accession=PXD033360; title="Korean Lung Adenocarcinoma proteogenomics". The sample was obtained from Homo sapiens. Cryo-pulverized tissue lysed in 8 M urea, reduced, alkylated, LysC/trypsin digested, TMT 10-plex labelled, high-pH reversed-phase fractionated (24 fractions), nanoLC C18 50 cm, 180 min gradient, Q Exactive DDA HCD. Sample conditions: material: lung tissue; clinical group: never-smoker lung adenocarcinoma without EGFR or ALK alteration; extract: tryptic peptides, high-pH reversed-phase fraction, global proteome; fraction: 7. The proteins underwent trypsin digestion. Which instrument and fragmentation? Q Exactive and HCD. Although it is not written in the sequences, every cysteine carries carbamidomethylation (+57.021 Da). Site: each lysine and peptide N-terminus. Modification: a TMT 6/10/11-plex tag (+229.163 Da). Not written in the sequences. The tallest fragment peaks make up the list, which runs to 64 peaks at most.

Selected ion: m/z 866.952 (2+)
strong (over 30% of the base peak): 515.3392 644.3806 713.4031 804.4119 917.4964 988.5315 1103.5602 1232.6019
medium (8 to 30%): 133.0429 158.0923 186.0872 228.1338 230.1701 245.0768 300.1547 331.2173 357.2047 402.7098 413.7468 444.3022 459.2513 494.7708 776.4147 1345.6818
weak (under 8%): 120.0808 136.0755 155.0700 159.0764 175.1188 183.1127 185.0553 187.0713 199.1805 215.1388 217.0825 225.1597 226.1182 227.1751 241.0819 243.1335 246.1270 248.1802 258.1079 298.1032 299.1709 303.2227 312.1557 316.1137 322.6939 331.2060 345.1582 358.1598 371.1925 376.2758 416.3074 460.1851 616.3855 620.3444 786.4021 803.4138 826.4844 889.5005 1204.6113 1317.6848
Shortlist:
1) TIAECLADELINAA	99%
PTMs: only the fixed ones | Formula: C71[13C]4H126N17[15N]O26S | Calculated mass: 1731.8916 Da | Matched intensity: 77% | Protein: Small ribosomal subunit protein uS7 (RPS5, P46782) | Position in protein: 168-181 | Organism: Homo sapiens | Observed mass: 1731.889 Da | Specificity: one end was not made by the enzyme | Order not fixed by the main ion series: I11-A14
Peak identities: b5 = 804.41 | b9 = 1232.60 | b4 = 644.38 | b8 = 1103.56 | b6 = 917.50 | b3 = 515.34 | b7 = 988.53 | internal DE = 245.08 | internal NA = 186.09 | intact tag = 230.17 | b2 = 444.30 | internal NA-28 = 158.09 | internal LAD = 300.15 | a5 = 776.41 | b1 = 331.22 | b10 = 1345.68 | imm C(cam) = 133.04 | internal IN = 228.13 | a6 = 889.50 | a4 = 616.39 | internal INA = 299.17 | internal CLAD = 460.19 | internal ADE = 316.11 | a9 = 1204.61 | internal AD = 187.07 | internal DEL = 358.16 | b5-18 = 786.40 | a10 = 1317.68 | a2 = 416.31 | internal LI-28 = 199.18 | internal LI = 227.18 | a1 = 303.22 | y4-17 = 371.19 | internal AD-28 = 159.08 | internal EL = 243.13 | y3-17 = 258.11 | internal CLA = 345.16 | internal DE-28 = 217.08 | internal ADE-18 = 298.10 | internal EL-28 = 215.14